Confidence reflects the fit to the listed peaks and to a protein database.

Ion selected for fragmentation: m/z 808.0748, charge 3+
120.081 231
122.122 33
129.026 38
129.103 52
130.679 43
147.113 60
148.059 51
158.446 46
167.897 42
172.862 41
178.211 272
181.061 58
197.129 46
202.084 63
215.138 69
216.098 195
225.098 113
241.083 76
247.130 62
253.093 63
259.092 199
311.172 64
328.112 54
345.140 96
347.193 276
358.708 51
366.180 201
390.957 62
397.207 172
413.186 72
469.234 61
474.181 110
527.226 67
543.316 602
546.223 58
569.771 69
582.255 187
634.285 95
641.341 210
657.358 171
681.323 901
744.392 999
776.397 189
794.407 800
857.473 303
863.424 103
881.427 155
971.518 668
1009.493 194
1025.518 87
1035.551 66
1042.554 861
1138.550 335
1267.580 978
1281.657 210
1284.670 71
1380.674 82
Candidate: N[+0.9840]HLTDVLSQEEIANLSNPVAEK
How sure: near certain
Other contenders: nothing close
Modified residues: deamidation on N1
Calculated monoisotopic mass: 2421.2023 Da
Mass error: +0.1 ppm
Intensity explained: 84%
Bonds covered: 17 of 21
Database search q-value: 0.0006
Species: Trichoplusia ni
Precursor neutral mass: 2421.203 Da
Residues the ladder does not order: N1-H2, T4-D5, P18-V19, A20-E21
Fragment annotation:
- y1-H2O+, 129.103
- y1+, 147.113
- int. PV, 197.129
- int. SN, 202.084
- int. LT, 215.138
- int. SQ, 216.098
- a2+, 225.098
- int. EE-H2O, 241.083
- b2+, 253.093
- int. EE, 259.092
- int. NPV, 311.172
- int. SQE, 345.140
- y3+, 347.193
- b3+, 366.180
- int. PVAE, 397.207
- int. SQEE, 474.181
- y5+, 543.316
- b10++, 569.771
- b5+, 582.255
- b11++, 634.285
- y6+, 657.358
- b6+, 681.323
- y7+, 744.392
- b7-H2O+, 776.397
- b7+, 794.407
- y8+, 857.473
- b8-H2O+, 863.424
- b8+, 881.427
- y9+, 971.518
- b9+, 1009.493
- y10-NH3+, 1025.518
- y10+, 1042.554
- b10+, 1138.550
- b11+, 1267.580
- y12+, 1284.670
- b12+, 1380.674

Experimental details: Organisms in this study: Spodoptera frugiperda and Trichoplusia ni. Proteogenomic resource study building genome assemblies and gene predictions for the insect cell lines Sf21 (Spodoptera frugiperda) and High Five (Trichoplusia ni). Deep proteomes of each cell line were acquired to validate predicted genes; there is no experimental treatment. Experimental condition: strain: High Five; material: cells; extract: tryptic peptides, high pH reversed-phase prefractionated; method: MaxQuant Andromeda peak list, HCD FTMS. The enzyme used for digestion was trypsin. Charge deconvolution was applied to those fragments whose charge was readable.